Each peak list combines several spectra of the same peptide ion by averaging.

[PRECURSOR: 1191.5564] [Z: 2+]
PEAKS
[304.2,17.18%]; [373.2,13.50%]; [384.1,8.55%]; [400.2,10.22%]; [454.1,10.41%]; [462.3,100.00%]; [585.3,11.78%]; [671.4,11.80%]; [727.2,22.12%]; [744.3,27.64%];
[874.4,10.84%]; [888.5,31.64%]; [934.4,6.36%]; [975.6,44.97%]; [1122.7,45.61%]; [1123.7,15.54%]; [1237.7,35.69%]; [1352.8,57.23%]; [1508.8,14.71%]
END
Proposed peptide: SADSGNNDIGVDDFSSLLLASER
Posterior probability: 90%
Calculated monoisotopic mass: 2381.0983 Da; Matched intensity: 88%; Backbone bonds with an ion: 8 of 22; Residues the ladder does not order: S1-I9, G10-V11, S16-L19, A20-S21, E22-R23
Explained peaks: {"y2+": 304.2, "y3-H2O+": 373.2, "b5-H2O+": 400.2, "y4+": 462.3, "y6-NH3+": 671.4, "b8-NH3+": 744.3, "b9+": 874.4, "y8+": 888.5, "y9+": 975.6, "y10+": 1122.7, "y10+ iso1": 1123.7, "y11+": 1237.7, "y12+": 1352.8, "y14+": 1508.8}

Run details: Sample source (organism): Zea mays. Fragmentation was done with HCD. Low-resolution MS/MS; allow 0.5 m/z on fragment masses.